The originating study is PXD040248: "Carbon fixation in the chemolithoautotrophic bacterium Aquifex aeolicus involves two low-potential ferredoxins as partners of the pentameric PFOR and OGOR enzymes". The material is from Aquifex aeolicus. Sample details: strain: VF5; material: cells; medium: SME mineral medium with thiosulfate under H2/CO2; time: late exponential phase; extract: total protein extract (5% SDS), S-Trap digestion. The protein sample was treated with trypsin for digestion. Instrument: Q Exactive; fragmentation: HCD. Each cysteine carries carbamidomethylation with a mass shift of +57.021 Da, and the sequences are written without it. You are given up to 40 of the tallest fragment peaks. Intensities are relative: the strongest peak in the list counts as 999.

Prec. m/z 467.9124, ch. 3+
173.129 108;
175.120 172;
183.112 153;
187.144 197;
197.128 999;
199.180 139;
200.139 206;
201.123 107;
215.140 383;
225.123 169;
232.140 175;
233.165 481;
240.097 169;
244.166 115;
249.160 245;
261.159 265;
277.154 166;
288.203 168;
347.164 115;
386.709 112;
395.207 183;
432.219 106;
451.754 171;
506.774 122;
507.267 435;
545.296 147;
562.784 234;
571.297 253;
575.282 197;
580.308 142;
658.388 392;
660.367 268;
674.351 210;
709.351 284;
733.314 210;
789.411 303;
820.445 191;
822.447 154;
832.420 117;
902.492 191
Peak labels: {"y5": 660.367, "y6 +E": 789.411, "y6 2+": 395.207, "y7 +L": 902.492, "y7 2+": 451.754, "y9 2+ +EQ": 580.308, "y3-NH3 2+": 200.139, "y8-H2O 2+": 506.774, "y8-NH3 2+": 507.267, "y9-H2O 2+": 571.297, "b2-H2O": 225.123, "a2": 215.140}
Leading candidate: EIEQLEDELRK (very likely)
Modified residues: none
Calculated monoisotopic mass: 1400.7147 Da
Precursor mass error: +0.5 ppm
Share of listed intensity explained: 32%
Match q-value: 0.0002
Order not fixed by the main ion series: E1-I2, E3-Q4, D7-K11